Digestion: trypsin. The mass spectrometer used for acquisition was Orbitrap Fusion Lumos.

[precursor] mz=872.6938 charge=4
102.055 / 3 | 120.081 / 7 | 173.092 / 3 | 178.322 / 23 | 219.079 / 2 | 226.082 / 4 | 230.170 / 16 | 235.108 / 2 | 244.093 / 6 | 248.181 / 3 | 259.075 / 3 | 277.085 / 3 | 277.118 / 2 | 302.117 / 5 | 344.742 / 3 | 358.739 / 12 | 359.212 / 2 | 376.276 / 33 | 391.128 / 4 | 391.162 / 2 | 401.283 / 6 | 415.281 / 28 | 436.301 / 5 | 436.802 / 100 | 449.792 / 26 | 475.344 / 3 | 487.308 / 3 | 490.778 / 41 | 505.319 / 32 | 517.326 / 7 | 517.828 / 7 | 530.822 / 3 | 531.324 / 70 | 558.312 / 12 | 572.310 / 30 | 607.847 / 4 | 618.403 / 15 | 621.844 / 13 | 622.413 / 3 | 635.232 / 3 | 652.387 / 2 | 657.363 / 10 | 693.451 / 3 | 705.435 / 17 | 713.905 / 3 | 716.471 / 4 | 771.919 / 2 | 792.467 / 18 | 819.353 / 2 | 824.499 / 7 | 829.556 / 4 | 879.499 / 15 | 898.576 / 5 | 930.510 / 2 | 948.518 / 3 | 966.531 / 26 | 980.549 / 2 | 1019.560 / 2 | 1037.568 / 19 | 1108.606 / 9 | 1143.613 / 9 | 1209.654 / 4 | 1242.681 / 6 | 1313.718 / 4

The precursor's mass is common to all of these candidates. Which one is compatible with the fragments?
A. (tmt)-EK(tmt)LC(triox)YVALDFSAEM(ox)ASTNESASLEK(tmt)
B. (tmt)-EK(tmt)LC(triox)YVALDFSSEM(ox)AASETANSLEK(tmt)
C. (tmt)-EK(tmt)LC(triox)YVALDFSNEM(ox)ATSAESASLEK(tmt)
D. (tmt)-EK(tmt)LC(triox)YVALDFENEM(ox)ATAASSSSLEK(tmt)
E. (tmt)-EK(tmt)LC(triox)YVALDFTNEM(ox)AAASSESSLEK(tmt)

Answer: D, (tmt)-EK(tmt)LC(triox)YVALDFENEM(ox)ATAASSSSLEK(tmt). Ion types: b and y; matched: 18 for A, 18 for B, 18 for C, 24 for D and 19 for E.

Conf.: very likely, 90%
Fragment assignments:
Imm-E	102.055
Imm-F	120.081
internal-AT	173.092
internal-M(ox)A	219.079
internal-EN-18	226.082
tag ion	230.170
internal-EN	244.093
internal-EM(ox)-18	259.075
internal-EM(ox)	277.085
internal-FE	277.118
b2^2	358.739
b1	359.212
y1	376.276
internal-NEM(ox)	391.128
internal-FEN	391.162
b3^2	415.281
y2-18	487.308
b4^2	490.778
y2	505.319
b5^2	572.310
y3	618.403
b6^2	621.844
b7^2	657.363
y4	705.435
b8^2	713.905
b2	716.471
y5	792.467
b3	829.556
y6	879.499
y7-18	948.518
y7	966.531
b4	980.549
y8-18	1019.560
y8	1037.568
y9	1108.606
b5	1143.613
y10	1209.654
b6	1242.681
b7	1313.718